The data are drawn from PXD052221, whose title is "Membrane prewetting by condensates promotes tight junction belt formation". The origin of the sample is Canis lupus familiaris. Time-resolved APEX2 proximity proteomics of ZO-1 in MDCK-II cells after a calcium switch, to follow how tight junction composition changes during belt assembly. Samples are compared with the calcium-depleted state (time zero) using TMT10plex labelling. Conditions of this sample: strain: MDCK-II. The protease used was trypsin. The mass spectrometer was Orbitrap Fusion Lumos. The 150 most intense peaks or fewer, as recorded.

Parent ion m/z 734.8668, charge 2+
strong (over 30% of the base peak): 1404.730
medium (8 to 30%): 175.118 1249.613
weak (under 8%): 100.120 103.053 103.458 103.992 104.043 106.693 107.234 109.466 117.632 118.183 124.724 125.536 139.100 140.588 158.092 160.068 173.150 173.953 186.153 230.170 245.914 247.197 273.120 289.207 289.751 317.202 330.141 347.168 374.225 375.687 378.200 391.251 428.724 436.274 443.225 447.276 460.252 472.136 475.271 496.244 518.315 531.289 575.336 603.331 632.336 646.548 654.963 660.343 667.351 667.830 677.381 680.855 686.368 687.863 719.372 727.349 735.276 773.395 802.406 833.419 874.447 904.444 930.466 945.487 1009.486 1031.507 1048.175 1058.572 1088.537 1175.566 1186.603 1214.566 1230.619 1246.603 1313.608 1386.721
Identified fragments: {"175.12": "y1 +R", "347.17": "y3 +GD", "460.25": "y4 +L", "531.29": "y5 +A", "632.34": "y6 +T", "719.37": "y7 +S", "317.20": "b1 +[TMT6plex]-S", "374.23": "b2 +G", "475.27": "b3 +T", "603.33": "b4 +Q", "1009.49": "b8", "158.09": "y1-NH3", "273.12": "y2-NH3", "330.14": "y3-NH3", "443.23": "y4-NH3", "802.41": "y8-CH4SO", "930.47": "y9-CH4SO", "1031.51": "y10-CH4SO", "1088.54": "y11-CH4SO", "686.37": "b5-CH4SO", "773.40": "b6-CH4SO", "874.45": "b7-CH4SO", "945.49": "b8-CH4SO", "1058.57": "b9-CH4SO", "1230.62": "b11-CH4SO", "289.21": "a1", "447.28": "a3", "575.34": "a4", "230.17": "cleaved tag"}
Matches:
* [TMT6plex]-SGTQM[Oxidation]STALGDR (prob. 99%)
PTMs: a TMT 6/10/11-plex tag on the N-terminus and oxidation on M5 | Calculated mass: 1467.7190 Da | Explained intensity: 30% | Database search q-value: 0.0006 | Taxon: Canis lupus | Measured neutral mass: 1467.719 Da